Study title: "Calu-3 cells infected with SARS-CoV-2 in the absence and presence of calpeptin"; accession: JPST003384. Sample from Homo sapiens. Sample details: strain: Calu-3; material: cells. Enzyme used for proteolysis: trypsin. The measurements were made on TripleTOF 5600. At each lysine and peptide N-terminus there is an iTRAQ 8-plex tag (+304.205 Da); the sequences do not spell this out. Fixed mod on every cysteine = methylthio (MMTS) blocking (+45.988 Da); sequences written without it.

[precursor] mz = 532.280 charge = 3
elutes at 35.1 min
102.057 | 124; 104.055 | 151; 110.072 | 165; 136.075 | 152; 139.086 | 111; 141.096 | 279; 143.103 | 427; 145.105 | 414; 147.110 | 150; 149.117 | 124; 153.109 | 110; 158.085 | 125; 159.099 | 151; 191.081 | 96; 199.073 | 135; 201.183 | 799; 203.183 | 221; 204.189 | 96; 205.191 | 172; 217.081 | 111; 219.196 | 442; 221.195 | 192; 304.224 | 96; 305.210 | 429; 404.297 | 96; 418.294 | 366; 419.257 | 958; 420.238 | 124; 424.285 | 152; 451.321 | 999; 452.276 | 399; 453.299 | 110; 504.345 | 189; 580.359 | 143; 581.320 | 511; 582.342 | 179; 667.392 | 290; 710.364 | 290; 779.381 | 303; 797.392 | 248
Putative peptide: FEESMSEK [almost certain]
Calculated mass: 1593.8170 Da; Explained intensity: 37%; Bonds covered: 7 of 7; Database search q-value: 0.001; Protein: Golgi apparatus protein 1 (GLG1, Q92896); Species: Homo sapiens; Observed mass: 1593.818 Da; Stretches of unproven order: none
Assigned peaks:
y1 451.321
b2 581.320
intact tag 305.210
b1 452.276
b4-H2O 779.381
y3 667.392
b3 710.364
b4 797.392
a1 424.285
M immonium 104.055
y2 580.359